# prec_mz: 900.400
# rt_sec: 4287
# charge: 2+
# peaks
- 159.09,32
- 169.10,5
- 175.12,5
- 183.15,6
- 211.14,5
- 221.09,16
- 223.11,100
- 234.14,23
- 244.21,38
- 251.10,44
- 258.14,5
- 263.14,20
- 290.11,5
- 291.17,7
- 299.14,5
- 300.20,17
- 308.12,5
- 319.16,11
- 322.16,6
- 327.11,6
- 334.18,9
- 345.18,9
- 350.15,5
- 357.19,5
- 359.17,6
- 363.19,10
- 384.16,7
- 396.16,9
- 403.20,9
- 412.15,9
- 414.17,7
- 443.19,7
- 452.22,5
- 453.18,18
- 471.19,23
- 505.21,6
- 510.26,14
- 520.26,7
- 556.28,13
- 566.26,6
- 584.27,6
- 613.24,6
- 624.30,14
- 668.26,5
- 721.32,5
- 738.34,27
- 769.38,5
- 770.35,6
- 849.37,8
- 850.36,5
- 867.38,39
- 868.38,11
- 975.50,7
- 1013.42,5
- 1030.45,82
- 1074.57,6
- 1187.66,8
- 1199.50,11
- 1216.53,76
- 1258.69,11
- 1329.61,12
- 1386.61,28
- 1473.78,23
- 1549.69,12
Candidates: {"SYYGLWYENNFESK": 0.99}
Modifications: none; Formula: C85H110N18O26; Calculated mass: 1798.7839 Da; Explained intensity: 70%; Backbone bonds with an ion: 10 of 13; Protein: Antigenic protein P1 (EHI_015380, P20302); Residues: 483-496; Protein's organism: Entamoeba histolytica; Stretches of unproven order: S1-Y2, Y3-G4, S13-K14
Peaks accounted for: y2 (234.14), y3 (363.19), y4 (510.26), y5 (624.30), y6 (738.34), y7 (867.38), y8 (1030.45), y9 (1216.53), y10 (1329.61), y12 (1549.69), b2 (251.10), b4 (471.19), b5 (584.27), b6 (770.35), y3-H2O (345.18), y6-NH3 (721.32), y7-H2O (849.37), y7-NH3 (850.36), y8-NH3 (1013.42), y9-NH3 (1199.50), b3-H2O (396.16), b4-H2O (453.18), b5-H2O (566.26), a2 (223.11), a4 (443.19), a5 (556.28), internal YG (221.09), internal WY-CO (322.16), internal YGL (334.18), internal WY (350.15), internal GLW (357.19), internal YYG (384.16), internal ENNF (505.21), internal YGLW (520.26), immonium W (159.09)

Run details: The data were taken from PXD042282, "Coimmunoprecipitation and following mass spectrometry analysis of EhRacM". Organism of origin: Entamoeba histolytica HM-1:IMSS. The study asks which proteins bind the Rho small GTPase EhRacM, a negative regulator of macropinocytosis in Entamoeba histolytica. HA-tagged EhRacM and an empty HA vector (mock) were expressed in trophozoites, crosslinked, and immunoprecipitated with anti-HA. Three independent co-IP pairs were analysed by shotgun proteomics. Digestion protease: trypsin. MS/MS acquired on Orbitrap Fusion Lumos.